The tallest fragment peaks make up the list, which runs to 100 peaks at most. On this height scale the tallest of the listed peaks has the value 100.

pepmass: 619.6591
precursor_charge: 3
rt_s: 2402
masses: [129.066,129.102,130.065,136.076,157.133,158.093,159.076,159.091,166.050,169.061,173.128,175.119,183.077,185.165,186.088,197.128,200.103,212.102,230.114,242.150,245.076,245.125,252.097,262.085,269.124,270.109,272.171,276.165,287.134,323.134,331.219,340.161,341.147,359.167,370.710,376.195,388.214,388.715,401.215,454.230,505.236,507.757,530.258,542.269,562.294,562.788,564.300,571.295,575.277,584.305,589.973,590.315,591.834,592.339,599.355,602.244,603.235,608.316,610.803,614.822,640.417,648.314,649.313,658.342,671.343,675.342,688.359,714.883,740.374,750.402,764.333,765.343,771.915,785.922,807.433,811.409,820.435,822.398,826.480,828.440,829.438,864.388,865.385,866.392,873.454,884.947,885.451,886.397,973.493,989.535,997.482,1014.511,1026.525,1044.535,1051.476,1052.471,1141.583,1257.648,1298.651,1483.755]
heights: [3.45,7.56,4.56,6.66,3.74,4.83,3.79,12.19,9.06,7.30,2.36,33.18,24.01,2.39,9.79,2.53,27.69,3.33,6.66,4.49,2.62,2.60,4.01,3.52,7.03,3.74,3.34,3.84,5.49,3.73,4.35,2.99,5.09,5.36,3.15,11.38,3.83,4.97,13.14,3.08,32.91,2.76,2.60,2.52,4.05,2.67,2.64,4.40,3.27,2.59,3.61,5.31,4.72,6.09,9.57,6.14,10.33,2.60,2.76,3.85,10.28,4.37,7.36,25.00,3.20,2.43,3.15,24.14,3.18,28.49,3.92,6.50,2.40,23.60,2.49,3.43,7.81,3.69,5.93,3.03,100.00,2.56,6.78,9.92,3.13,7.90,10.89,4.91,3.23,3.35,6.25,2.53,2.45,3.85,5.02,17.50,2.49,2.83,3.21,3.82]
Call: AQSAAISTIWAAREPER (almost certain, 99%)
Modifications: none
Mass error: +0.8 ppm
Backbone bonds with an ion: 12 of 16
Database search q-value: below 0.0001
Measured neutral mass: 1855.955 Da
Peaks accounted for: y1 (175.119), y3 (401.215), y4 (530.258), y7 (828.440), y8 (1014.511), y8^2 (507.757), y9^2 (564.300), y10^2 (614.822), y11^2 (658.342), y12^2 (714.883), y13^2 (750.402), y14^2 (785.922), y15^2 (829.438), b2 (200.103), b3 (287.134), y1-NH3 (158.093), y6-NH3 (740.374), y7-NH3 (811.409), y8-NH3 (997.482), y11-NH3 (1298.651), y15-H2O^2 (820.435), y16-NH3^2 (884.947), b2-NH3 (183.077), b3-H2O (269.124), b3-NH3 (270.109), b4-H2O (340.161), b4-NH3 (341.147), SA internal (159.076), SAA-H2O internal (212.102), SAA internal (230.114), imm(W) (159.091), y16-NH3^2+i (885.451)

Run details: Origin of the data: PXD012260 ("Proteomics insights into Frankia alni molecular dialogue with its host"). Derived from Frankia alni ACN14a. Recorded for this sample: strain: ACN14a. The proteins had been digested by trypsin. Instrument for these spectra: Q Exactive.